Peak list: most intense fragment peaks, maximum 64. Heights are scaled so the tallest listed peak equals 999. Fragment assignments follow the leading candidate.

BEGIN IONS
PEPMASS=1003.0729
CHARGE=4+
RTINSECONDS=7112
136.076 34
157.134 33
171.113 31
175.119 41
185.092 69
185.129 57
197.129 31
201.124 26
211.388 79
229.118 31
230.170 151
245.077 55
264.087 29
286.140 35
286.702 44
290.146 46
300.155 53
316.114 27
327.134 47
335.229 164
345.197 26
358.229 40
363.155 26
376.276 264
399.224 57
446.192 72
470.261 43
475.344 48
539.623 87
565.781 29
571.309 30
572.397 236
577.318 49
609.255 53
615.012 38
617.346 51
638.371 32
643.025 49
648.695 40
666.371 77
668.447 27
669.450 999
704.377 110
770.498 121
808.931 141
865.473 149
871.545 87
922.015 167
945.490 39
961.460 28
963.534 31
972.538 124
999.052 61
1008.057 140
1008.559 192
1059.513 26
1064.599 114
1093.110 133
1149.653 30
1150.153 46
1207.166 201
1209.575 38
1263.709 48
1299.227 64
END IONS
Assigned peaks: 376.276 -> y1, 475.344 -> y2, 572.397 -> y3, 286.702 -> y3++, 669.450 -> y4, 335.229 -> y4++, 770.498 -> y5, 871.545 -> y6, 358.229 -> b1, 617.346 -> b4, 704.377 -> b5, 1059.513 -> b8, 808.931 -> b11++, 865.473 -> b12++, 922.015 -> b13++, 972.538 -> b14++, 1008.057 -> b15++, 1064.599 -> b16++, 1093.110 -> b17++, 1149.653 -> b18++, 1207.166 -> b19++, 1263.709 -> b20++, 1299.227 -> b21++, 963.534 -> b14-H2O++, 999.052 -> b15-H2O++, 157.134 -> int AL-CO, 171.113 -> int LG, 185.092 -> int SP, 185.129 -> int AL, 197.129 -> int PV, 201.124 -> int LD-CO, 229.118 -> int LD, 245.077 -> int DE, 286.140 -> int GLD, 300.155 -> int DLA, 316.114 -> int ADE, 399.224 -> int LGLD, 230.170 -> whole tag, 1008.559 -> b15++ isotope, 1150.153 -> b18++ isotope
Peptide call: (+229.16)-QSTASPEEAEK(+229.16)LLTALGLDLALADELTTPPVK(+229.16)
ID confidence: high, 99%
Elemental formula: C170[13C]12H305N38[15N]3O58 | Mass error: +3.3 ppm | Share of listed intensity explained: 81% | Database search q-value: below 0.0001 | Protein match: Cyanate hydratase (cynS, Q59948) | Position in protein: 41-72 | Measured neutral mass: 4008.262 Da

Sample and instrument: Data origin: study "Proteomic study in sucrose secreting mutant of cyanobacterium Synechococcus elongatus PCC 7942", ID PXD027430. The origin of the sample is Synechococcus elongatus PCC 7942 = FACHB-805. Proteomic analysis of a Synechococcus elongatus PCC 7942 strain engineered for inducible sucrose secretion, to see how sucrose export changes the proteome. Samples were TMT-labelled and pooled, so the single run holds several conditions mixed together. Protein pellets digested with trypsin in ammonium bicarbonate/trifluoroethanol after TCEP/iodoacetamide; C18 StageTip cleanup; TMT labelling, pooled, SepPak cleanup; nanoLC C18 125 min gradient; Q Exactive HF-X, top-10 HCD. Experimental condition: strain: PCC 7942. Enzymatic digestion was performed using trypsin.